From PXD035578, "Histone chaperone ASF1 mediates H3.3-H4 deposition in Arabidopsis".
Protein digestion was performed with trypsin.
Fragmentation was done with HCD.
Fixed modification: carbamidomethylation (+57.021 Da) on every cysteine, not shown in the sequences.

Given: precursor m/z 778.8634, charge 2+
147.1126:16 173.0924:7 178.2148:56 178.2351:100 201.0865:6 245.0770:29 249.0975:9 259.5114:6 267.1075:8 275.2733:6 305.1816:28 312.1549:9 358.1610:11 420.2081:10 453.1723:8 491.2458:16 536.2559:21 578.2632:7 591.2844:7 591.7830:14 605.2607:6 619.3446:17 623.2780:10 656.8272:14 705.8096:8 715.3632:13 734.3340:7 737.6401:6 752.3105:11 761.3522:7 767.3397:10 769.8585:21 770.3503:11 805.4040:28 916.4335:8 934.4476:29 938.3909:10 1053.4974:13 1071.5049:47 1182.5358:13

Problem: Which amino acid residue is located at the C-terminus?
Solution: Lysine (K)

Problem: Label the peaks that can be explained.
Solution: 147.1126 y1 +K, 305.1816 y3 +GT, 420.2081 y4 +N[Deamidated], 491.2458 y5 +A, 619.3446 y6 +K, 805.4040 y8 +AD, 934.4476 y9 +E, 1071.5049 y10 +H, 536.2559 y10^2+, 656.8272 y12^2+ +IQ, 245.0770 b2 +ED, 358.1610 b3 +I, 623.2780 b5 +QH, 938.3909 b8 +EAD, 705.8096 b13^2+, 916.4335 y9-18, 1053.4974 y10-18, 1182.5358 y11-17, 591.2844 y11-18^2+, 769.8585 prec-18^2+, 770.3503 prec-17^2+, 173.0924 int(EA-28), 201.0865 int(EA), 249.0975 int(HE-18), 267.1075 int(HE), 453.1723 int(HEAD)

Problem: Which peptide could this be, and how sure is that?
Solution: EDIQHEADKAN[Deamidated]GTK (99%)

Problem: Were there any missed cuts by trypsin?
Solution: Yes, 1; the enzyme did not cut after K9.

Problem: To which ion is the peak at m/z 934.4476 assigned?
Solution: You are looking at y9 at m/z 934.4476, which corresponds to the last 9 residues (EADKANGTK), charge 1+.